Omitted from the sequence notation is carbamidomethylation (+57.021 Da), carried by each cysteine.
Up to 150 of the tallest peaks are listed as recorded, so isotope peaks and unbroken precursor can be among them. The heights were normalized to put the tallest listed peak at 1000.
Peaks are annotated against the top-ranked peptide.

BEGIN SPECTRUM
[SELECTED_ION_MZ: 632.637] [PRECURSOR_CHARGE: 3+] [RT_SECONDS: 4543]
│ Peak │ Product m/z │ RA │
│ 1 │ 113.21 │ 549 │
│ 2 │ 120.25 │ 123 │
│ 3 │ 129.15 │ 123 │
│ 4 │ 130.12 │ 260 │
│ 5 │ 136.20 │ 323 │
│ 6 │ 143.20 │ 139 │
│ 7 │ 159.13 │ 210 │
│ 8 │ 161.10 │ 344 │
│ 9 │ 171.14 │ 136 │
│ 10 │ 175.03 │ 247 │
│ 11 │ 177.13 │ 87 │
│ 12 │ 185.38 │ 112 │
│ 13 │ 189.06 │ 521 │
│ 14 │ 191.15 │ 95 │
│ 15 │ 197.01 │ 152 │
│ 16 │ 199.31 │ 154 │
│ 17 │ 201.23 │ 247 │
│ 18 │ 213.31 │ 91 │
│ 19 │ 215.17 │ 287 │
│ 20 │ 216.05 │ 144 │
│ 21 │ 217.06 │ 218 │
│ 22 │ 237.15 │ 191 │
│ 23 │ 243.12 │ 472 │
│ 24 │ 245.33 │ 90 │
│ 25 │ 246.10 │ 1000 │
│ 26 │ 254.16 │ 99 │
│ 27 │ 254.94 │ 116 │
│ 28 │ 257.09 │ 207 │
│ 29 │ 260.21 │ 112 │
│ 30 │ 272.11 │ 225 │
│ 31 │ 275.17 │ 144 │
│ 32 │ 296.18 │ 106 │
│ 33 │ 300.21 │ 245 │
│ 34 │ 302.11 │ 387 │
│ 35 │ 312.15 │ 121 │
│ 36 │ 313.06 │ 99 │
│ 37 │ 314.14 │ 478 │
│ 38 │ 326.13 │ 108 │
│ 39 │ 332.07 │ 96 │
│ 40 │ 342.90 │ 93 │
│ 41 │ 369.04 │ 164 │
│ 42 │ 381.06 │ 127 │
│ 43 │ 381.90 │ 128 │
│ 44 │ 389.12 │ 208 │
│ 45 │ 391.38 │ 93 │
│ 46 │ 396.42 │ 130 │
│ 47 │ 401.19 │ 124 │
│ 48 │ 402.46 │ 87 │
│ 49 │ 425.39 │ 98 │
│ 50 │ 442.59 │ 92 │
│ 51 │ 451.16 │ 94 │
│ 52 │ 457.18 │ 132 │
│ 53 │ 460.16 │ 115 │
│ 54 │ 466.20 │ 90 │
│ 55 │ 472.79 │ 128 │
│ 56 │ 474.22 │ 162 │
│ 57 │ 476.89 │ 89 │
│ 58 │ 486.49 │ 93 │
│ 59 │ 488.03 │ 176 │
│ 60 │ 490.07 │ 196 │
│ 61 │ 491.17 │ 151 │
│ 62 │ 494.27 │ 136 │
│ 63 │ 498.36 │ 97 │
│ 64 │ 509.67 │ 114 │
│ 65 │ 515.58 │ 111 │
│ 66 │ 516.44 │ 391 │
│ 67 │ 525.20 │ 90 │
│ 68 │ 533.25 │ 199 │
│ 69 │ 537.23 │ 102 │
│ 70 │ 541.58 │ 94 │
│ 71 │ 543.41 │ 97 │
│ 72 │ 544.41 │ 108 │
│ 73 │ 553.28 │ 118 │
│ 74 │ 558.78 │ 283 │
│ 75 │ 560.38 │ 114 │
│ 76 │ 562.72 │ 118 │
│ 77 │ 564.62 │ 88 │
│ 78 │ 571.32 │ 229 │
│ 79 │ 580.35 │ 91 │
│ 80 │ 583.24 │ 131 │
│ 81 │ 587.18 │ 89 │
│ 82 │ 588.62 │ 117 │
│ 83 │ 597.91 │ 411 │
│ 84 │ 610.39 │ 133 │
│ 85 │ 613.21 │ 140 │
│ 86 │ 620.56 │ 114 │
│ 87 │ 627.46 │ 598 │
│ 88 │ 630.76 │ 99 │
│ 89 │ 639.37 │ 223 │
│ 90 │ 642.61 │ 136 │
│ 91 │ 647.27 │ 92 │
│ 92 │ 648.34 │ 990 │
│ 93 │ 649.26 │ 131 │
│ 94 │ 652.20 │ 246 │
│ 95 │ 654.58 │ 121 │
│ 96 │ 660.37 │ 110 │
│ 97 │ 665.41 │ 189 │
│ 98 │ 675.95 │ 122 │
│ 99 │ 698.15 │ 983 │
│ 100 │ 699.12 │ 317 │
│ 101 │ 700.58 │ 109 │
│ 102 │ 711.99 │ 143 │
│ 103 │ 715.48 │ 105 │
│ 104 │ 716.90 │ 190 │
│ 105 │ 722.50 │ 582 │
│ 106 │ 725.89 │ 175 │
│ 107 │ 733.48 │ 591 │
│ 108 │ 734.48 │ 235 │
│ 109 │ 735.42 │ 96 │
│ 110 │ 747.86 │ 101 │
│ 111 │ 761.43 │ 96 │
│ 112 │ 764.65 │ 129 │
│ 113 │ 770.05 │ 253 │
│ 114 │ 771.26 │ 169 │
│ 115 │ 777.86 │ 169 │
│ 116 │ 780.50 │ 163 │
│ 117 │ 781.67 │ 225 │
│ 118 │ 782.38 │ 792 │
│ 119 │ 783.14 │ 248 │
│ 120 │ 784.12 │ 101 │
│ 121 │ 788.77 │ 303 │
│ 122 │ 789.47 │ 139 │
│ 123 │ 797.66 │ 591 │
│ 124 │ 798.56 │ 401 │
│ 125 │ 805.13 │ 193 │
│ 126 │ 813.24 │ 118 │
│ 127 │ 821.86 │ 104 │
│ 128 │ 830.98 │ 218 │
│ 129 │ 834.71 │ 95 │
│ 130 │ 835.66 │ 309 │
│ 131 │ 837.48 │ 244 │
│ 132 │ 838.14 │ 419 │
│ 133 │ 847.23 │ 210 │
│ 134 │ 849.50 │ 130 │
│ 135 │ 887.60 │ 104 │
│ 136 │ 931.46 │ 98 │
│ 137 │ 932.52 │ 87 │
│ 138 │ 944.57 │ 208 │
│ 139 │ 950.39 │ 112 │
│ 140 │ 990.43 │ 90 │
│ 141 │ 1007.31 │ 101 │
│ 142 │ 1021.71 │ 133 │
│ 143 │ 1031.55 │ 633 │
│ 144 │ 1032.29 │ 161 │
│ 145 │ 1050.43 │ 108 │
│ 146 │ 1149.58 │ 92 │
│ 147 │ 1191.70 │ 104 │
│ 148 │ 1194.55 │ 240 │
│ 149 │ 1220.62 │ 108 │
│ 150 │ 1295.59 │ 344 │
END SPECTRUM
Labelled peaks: y_1 at 175.03, y_2 at 246.10, y_4 at 490.07, y_5 at 627.46, y_5^2 at 314.14, y_8 at 944.57, y_8^2 at 472.79, y_9 at 1031.55, y_9^2 at 516.44, y_10 at 1194.55, y_10^2 at 597.91, y_11 at 1295.59, y_11^2 at 648.34, y_13^2 at 733.48, b_2 at 189.06, b_3 at 302.11, b_9^2 at 476.89, a_2 at 161.10, y_6 or y_12^2 at 698.15, y_14^2 or y_7 at 797.66, F immonium at 120.25, Y immonium at 136.20
Top candidate: GMLEAVTYSFVAHEDAR
Confidence in the match: high
Other contenders: n/a
Modified residues: none; Calculated mass: 1894.8883 Da; Cleavages seen: 11 of 16; Protein: Phenylalanine--tRNA ligase beta subunit (pheT, A0AAX3WMI9); Location: 511-527; Measured neutral mass: 1894.889 Da; Residues whose order the peaks leave open: G1-M2, A5-V6, F10-A12, E14-D15

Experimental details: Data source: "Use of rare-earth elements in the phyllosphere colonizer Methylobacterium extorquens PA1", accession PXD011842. The sample derives from Methylorubrum extorquens PA1. The digestion used trypsin. Instrument and fragmentation method: Orbitrap Fusion, HCD. Fragment m/z values are accurate only to about 0.5.